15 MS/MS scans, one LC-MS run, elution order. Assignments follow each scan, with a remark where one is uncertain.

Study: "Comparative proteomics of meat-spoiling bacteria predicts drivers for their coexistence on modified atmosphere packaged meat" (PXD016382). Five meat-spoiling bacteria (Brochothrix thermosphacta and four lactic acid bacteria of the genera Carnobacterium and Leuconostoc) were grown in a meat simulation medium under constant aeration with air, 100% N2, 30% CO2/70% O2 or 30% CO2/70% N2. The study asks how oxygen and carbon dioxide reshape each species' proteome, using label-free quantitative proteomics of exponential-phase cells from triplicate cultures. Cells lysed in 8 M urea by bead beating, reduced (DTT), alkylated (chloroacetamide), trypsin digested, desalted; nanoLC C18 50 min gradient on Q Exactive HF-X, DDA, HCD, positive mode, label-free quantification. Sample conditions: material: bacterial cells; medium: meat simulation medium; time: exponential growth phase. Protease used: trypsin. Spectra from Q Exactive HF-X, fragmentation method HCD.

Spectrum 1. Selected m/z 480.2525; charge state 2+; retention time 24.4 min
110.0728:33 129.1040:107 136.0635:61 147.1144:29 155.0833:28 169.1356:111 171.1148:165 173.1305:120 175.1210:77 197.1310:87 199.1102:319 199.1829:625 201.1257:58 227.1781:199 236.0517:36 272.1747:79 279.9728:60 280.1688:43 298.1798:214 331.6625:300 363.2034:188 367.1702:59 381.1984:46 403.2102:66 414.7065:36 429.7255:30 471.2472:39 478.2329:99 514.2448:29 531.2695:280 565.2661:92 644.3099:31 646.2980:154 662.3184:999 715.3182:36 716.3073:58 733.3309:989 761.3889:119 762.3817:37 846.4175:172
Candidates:
  ILSN[+0.9840]QNNR, very strong, 99%
PTMs: deamidation on N4 | Elemental formula: C38H66N14O15 | Error: +7.5 ppm | Bond coverage: 6 of 7
What each peak is: 173.1305 -> int LS-CO, 175.1210 -> y1+, 199.1829 -> a2+, 201.1257 -> int LS, 227.1781 -> b2+, 367.1702 -> y6++, 403.2102 -> y3+, 414.7065 -> y7-H2O++, 471.2472 -> parent-H2O++, 514.2448 -> y4-NH3+, 531.2695 -> y4+, 646.2980 -> y5+, 715.3182 -> y6-H2O+, 716.3073 -> y6-NH3+, 733.3309 -> y6+, 846.4175 -> y7+

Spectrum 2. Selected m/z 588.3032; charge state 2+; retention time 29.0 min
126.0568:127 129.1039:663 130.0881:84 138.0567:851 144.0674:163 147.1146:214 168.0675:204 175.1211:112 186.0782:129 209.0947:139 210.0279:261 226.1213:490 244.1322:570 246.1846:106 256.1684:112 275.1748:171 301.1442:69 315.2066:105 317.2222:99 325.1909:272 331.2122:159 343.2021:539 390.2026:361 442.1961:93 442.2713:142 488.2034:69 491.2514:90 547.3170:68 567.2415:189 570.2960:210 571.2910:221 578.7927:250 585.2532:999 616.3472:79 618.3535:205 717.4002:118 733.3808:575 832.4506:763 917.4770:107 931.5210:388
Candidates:
  QEAETAELQR via the M+1 peak, very weak, 35%
What each peak is: 175.1211 -> y1+, 578.7927 -> parent-H2O++, 616.3472 -> y5+, 717.4002 -> y6+, 917.4770 -> y8+

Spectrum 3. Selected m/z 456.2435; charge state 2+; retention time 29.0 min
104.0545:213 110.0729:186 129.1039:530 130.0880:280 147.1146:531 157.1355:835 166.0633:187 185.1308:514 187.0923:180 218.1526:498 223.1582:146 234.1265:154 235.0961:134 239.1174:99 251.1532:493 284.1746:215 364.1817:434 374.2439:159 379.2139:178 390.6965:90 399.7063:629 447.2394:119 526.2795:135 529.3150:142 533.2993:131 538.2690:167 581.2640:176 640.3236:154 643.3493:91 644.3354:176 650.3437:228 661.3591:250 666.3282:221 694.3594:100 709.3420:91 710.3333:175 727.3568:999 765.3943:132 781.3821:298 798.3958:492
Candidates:
  LASNNQHK, very strong, 99%
PTMs: none | Elemental formula: C37H62N14O13 | Error: +11.4 ppm | Bond coverage: 6 of 7 | Cleavage: one end was not made by the enzyme
What each peak is: 110.0729 -> imm H, 129.1039 -> y1-H2O+, 130.0880 -> y1-NH3+, 147.1146 -> y1+, 157.1355 -> a2+, 185.1308 -> b2+, 284.1746 -> y2+, 364.1817 -> y6++, 390.6965 -> y7-H2O++, 447.2394 -> parent-H2O++, 526.2795 -> y4+, 640.3236 -> y5+, 709.3420 -> y6-H2O+, 710.3333 -> y6-NH3+, 727.3568 -> y6+, 798.3958 -> y7+

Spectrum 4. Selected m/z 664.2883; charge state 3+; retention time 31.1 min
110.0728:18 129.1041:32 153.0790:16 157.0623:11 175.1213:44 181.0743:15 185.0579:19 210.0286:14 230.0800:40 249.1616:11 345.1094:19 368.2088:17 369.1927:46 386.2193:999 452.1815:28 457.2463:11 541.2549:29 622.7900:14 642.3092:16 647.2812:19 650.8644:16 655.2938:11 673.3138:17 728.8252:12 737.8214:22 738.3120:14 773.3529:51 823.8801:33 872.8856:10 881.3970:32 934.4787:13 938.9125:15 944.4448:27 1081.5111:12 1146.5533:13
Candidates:
  NN[+0.9840]DTAETYHGFENHQGR, strong, 85%
  N[+0.9840]NDTAETYHGFENHQGR, very weak, 10%
PTMs: deamidation on N2 | Elemental formula: C82H115N27O32 | Error: +11.5 ppm | Bond coverage: 9 of 16
What each peak is (best match): 110.0728 -> imm H, 175.1213 -> y1+, 230.0800 -> b2+, 345.1094 -> b3+, 541.2549 -> y9++, 622.7900 -> y10++, 673.3138 -> y11++, 728.8252 -> y12-H2O++, 773.3529 -> y13++, 823.8801 -> y14++, 872.8856 -> y15-NH3++, 881.3970 -> y15++, 938.9125 -> y16++, 944.4448 -> y8+, 1081.5111 -> y9+

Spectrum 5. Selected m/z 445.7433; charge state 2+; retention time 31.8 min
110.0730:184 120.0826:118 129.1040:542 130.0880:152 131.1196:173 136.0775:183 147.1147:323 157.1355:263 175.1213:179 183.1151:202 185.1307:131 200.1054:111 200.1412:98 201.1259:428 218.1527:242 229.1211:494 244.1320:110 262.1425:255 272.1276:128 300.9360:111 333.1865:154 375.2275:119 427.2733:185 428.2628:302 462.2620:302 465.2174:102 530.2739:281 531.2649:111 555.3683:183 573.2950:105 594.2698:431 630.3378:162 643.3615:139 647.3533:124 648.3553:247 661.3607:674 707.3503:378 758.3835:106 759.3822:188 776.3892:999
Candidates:
  IDAQSLDK via the M+1 peak, very strong, 99%
PTMs: none | Elemental formula: C37H64N10O15 | Bond coverage: 6 of 7
What each peak is: 129.1040 -> y1-H2O+, 130.0880 -> y1-NH3+, 147.1147 -> y1+, 200.1054 -> int AQ, 201.1259 -> a2+, 229.1211 -> b2+, 244.1320 -> y2-H2O+, 262.1425 -> y2+, 375.2275 -> y3+, 462.2620 -> y4+, 573.2950 -> y5-NH3+, 661.3607 -> y6+, 758.3835 -> y7-H2O+, 759.3822 -> y7-H2O+ 13C, 776.3892 -> y7+

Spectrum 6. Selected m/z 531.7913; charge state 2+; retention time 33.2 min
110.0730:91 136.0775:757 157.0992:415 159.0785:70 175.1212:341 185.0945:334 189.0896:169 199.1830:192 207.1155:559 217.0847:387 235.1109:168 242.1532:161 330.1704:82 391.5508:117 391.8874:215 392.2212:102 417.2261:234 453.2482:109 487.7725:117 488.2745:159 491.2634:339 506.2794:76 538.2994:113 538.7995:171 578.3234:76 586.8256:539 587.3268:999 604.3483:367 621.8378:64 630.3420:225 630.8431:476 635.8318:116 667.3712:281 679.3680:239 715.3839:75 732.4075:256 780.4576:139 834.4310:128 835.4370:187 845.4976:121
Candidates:
  SELQISQTR via the M+1 peak, very strong, 99%
PTMs: none | Elemental formula: C43H76N14O17 | Bond coverage: 6 of 8
What each peak is: 175.1212 -> y1+, 189.0896 -> a2+, 217.0847 -> b2+, 330.1704 -> b3+, 487.7725 -> y8++, 488.2745 -> y8++ 13C, 491.2634 -> y4+, 587.3268 -> y5-NH3+, 604.3483 -> y5+, 715.3839 -> y6-NH3+, 732.4075 -> y6+, 845.4976 -> y7+

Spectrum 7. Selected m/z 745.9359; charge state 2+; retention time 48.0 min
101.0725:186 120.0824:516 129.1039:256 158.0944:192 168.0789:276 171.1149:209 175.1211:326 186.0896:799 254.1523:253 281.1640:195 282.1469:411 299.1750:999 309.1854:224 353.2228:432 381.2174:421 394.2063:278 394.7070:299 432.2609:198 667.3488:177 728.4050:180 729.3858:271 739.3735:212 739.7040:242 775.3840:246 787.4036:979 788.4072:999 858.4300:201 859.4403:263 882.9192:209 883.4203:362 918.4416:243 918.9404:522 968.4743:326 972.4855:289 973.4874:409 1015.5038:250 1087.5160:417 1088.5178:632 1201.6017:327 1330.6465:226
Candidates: unidentified

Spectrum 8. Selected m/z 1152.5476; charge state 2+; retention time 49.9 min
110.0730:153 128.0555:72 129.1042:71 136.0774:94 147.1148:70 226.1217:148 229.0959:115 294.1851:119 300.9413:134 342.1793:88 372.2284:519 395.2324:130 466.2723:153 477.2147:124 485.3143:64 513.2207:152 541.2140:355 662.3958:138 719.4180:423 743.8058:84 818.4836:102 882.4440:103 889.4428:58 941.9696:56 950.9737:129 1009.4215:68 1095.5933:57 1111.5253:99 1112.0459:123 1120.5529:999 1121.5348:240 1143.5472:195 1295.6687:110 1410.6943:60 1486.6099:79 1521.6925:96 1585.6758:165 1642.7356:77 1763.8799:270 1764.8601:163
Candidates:
  [+27.9949]-M[+15.9949]IDHPQQDAENYVGPVATFK, moderate, 70%
What each peak is: 110.0730 -> imm H, 129.1042 -> y1-H2O+, 136.0774 -> imm Y, 147.1148 -> y1+, 226.1217 -> int PQ, 294.1851 -> y2+, 395.2324 -> y3+, 466.2723 -> y4+, 477.2147 -> b4-CH4SO+, 513.2207 -> a4+, 541.2140 -> b4+, 662.3958 -> y6+, 719.4180 -> y7+, 743.8058 -> b12++, 818.4836 -> y8+, 882.4440 -> y16++, 941.9696 -> y17-H2O++, 950.9737 -> y17++, 1009.4215 -> b8+, 1095.5933 -> y10+, 1120.5529 -> parent-CH4SO++, 1143.5472 -> parent-H2O++, 1295.6687 -> y12+, 1410.6943 -> y13+, 1486.6099 -> b12+, 1585.6758 -> b13+, 1763.8799 -> y16+

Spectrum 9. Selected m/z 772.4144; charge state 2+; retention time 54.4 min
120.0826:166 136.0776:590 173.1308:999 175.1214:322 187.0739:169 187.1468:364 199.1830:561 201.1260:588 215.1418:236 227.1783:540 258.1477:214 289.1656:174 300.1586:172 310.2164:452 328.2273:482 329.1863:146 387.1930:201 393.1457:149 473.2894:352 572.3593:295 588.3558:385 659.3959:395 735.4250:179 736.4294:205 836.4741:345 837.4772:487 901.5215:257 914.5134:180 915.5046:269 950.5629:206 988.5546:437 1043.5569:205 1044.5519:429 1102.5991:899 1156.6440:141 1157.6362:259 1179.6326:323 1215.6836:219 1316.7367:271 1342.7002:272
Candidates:
  SLGELEEN[+0.9840]VVAINR, moderate, 75%
  SLGELEENVVAINR via the M+1 peak, very weak, 15%
What each peak is (best match): 173.1308 -> a2+, 175.1214 -> y1+, 201.1260 -> b2+, 258.1477 -> b3+, 289.1656 -> y2+, 300.1586 -> int LGE, 387.1930 -> b4+, 473.2894 -> y4+, 572.3593 -> y5+, 915.5046 -> y8+, 1044.5519 -> y9+, 1157.6362 -> y10+

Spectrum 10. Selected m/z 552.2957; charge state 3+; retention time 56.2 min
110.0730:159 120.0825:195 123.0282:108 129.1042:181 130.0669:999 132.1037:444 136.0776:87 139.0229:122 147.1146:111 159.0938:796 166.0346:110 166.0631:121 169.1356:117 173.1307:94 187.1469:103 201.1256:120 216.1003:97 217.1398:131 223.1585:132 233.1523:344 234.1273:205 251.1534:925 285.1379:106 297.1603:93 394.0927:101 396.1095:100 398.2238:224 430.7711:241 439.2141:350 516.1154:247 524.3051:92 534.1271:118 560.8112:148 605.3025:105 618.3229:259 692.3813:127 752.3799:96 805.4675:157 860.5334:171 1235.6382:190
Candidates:
  KPTHEVLSLDDWTI via the M+1 peak, very strong, 99%
PTMs: none | Elemental formula: C75H116N18O24 | Bond coverage: 7 of 13
What each peak is: 110.0730 -> imm H, 132.1037 -> y1+, 159.0938 -> imm W, 233.1523 -> y2+, 297.1603 -> b5++, 560.8112 -> b10++, 618.3229 -> b11++, 692.3813 -> b6+, 805.4675 -> b7+, 1235.6382 -> b11+

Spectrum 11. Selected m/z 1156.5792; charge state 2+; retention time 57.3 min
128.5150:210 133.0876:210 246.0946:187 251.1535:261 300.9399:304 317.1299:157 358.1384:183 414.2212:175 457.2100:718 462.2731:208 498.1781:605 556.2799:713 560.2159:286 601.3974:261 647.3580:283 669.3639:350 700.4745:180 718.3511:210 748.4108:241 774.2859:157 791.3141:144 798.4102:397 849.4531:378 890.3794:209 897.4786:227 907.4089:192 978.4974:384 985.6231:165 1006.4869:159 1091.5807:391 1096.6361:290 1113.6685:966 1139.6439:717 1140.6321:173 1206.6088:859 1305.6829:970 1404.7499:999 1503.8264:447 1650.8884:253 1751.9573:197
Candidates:
  MNANETFVVVDLETTGQSVTR via the M+1 peak, very strong, 99%
PTMs: none | Elemental formula: C97H159N27O36S | Bond coverage: 14 of 20
What each peak is: 246.0946 -> b2+, 317.1299 -> b3+, 462.2731 -> y4+, 560.2159 -> b5+, 647.3580 -> y6+, 748.4108 -> y7+, 791.3141 -> b7-NH3+, 849.4531 -> y8+, 890.3794 -> b8-NH3+, 907.4089 -> b8+, 978.4974 -> y9+, 1006.4869 -> b9+, 1091.5807 -> y10+, 1206.6088 -> y11+, 1305.6829 -> y12+, 1404.7499 -> y13+, 1503.8264 -> y14+, 1650.8884 -> y15+, 1751.9573 -> y16+

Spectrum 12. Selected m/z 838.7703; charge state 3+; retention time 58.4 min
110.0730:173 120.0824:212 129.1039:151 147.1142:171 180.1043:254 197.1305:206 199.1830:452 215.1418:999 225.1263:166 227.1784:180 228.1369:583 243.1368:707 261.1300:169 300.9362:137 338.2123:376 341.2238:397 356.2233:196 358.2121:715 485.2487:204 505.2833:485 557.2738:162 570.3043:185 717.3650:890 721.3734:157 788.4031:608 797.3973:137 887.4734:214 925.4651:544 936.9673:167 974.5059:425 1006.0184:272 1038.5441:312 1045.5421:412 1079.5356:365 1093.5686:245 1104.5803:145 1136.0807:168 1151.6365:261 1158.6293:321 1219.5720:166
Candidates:
  EIIM[+15.9949]GDTEIHTVLASVAPDFPNK via the M+1 peak, very strong, 99%
PTMs: oxidation on M4 | Elemental formula: C111H177N27O37S | Bond coverage: 12 of 22
What each peak is: 110.0730 -> imm H, 120.0824 -> imm F, 129.1039 -> y1-H2O+, 147.1142 -> y1+, 199.1830 -> int II-CO, 215.1418 -> a2+, 225.1263 -> b2-H2O+, 227.1784 -> int II, 243.1368 -> b2+, 261.1300 -> int IM[+15.9949], 338.2123 -> b3-H2O+, 356.2233 -> b3+, 358.2121 -> y3+, 485.2487 -> b4-H2O+, 505.2833 -> y4+, 717.3650 -> y6+, 788.4031 -> y7+, 887.4734 -> y8+, 974.5059 -> y9+, 1006.0184 -> y19++, 1045.5421 -> y10+, 1079.5356 -> y20++, 1136.0807 -> y21++, 1158.6293 -> y11+

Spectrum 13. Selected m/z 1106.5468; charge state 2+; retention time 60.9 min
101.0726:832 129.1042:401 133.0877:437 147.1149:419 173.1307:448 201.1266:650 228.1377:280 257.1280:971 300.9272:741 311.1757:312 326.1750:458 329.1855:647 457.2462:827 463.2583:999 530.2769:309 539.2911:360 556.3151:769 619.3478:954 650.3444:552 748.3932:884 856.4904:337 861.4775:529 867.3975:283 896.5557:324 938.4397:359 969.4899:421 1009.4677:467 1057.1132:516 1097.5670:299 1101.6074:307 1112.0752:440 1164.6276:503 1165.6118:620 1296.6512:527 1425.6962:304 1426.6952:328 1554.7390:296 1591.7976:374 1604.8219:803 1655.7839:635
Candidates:
  SLQQVTEEM[+15.9949]GMVIEGVNTTK via the M+2 peak, moderate, 65%
  SLQQVTEEMGM[+15.9949]VIEGVNTTK via the M+2 peak, very weak, 25%
What each peak is (best match): 101.0726 -> imm Q, 129.1042 -> y1-H2O+, 147.1149 -> y1+, 173.1307 -> a2+, 201.1266 -> b2+, 311.1757 -> b3-H2O+, 329.1855 -> b3+, 457.2462 -> b4+, 463.2583 -> y4+, 539.2911 -> b5-NH3+, 556.3151 -> b5+, 619.3478 -> y6+, 748.3932 -> y7+, 861.4775 -> y8+

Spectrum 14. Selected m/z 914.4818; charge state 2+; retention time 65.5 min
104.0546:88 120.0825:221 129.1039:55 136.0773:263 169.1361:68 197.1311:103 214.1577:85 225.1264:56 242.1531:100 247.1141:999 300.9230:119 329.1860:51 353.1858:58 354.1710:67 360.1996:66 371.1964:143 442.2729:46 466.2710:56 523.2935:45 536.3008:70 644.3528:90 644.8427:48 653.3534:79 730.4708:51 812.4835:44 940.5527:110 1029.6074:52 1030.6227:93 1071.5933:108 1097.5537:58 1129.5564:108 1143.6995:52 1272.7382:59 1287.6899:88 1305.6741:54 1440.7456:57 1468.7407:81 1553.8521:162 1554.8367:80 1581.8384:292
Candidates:
  AGFIRPVAAGMFSYLPM, strong, 90%
PTMs: none | Elemental formula: C86H130N20O20S2 | Error: +15.2 ppm | Bond coverage: 7 of 16 | Cleavage: one end was not made by the enzyme
What each peak is: 104.0546 -> imm M, 120.0825 -> imm F, 136.0773 -> imm Y, 169.1361 -> int PV-CO, 197.1311 -> int PV, 242.1531 -> int VAA, 247.1141 -> y2+, 360.1996 -> y3+, 442.2729 -> b9++, 536.3008 -> b11++, 644.3528 -> b13-H2O++, 644.8427 -> b13-NH3++, 653.3534 -> b13++, 812.4835 -> b8+, 940.5527 -> b10+, 1071.5933 -> b11+, 1287.6899 -> b13-H2O+, 1305.6741 -> b13+, 1468.7407 -> b14+, 1553.8521 -> a15+, 1581.8384 -> b15+

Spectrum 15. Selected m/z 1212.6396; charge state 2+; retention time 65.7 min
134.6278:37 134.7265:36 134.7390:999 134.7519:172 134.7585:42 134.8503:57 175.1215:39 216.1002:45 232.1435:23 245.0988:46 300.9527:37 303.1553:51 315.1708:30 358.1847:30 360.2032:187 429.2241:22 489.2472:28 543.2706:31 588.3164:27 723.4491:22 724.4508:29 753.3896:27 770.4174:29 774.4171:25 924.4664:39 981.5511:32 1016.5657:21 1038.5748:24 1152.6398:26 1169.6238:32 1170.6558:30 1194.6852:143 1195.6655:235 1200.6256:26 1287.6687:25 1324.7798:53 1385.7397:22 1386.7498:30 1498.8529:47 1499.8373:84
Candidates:
  SQIFAFPTHTGVVLPM[+15.9949]IAN[+0.9840]YLS via the M+1 peak, very weak, 20%
  SQIFAFPTHTGVVLPM[+15.9949]IANYLS via the M+2 peak, very weak, 10%
What each peak is (best match): 216.1002 -> b2+, 1385.7397 -> b13+, 1386.7498 -> b13+ 13C